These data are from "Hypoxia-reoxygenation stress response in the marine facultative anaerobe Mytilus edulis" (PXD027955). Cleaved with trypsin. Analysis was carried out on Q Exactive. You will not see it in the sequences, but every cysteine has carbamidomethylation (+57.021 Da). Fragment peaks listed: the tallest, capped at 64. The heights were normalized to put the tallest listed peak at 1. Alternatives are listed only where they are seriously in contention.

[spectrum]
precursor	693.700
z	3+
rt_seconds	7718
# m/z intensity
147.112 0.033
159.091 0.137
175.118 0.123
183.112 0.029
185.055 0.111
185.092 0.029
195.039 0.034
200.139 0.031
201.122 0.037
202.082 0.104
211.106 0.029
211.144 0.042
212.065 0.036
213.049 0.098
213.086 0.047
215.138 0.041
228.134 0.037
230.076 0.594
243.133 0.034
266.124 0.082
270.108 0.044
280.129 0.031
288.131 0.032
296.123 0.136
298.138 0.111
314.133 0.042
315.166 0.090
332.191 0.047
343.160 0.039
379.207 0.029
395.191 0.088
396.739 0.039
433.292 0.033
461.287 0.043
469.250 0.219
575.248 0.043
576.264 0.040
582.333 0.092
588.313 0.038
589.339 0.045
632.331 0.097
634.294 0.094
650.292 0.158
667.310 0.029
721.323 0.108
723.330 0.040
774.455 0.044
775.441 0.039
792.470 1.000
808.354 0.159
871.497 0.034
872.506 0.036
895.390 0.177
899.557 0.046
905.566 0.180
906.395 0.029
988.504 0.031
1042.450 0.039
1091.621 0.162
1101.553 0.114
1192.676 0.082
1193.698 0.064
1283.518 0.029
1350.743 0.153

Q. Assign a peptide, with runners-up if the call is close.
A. DNIESAVGTTWLPLLHQGK
Reliability: very high

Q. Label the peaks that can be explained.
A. 147.112 -> y1, 159.091 -> Imm-W, 200.139 -> internal NI-CO, 202.082 -> a2, 211.144 -> internal LP, 212.065 -> b2-H2O, 213.049 -> b2-NH3, 215.138 -> internal IE-CO, 228.134 -> internal NI, 230.076 -> b2, 243.133 -> internal IE, 266.124 -> internal HQ, 288.131 -> internal TW, 315.166 -> a3, 332.191 -> y3, 343.160 -> b3, 379.207 -> internal LHQ, 396.739 -> y7^2, 461.287 -> internal PLLH, 469.250 -> y4, 582.333 -> y5, 589.339 -> internal PLLHQ, 775.441 -> y7-NH3, 792.470 -> y7, 1091.621 -> y9, 1192.676 -> y10, 1350.743 -> y12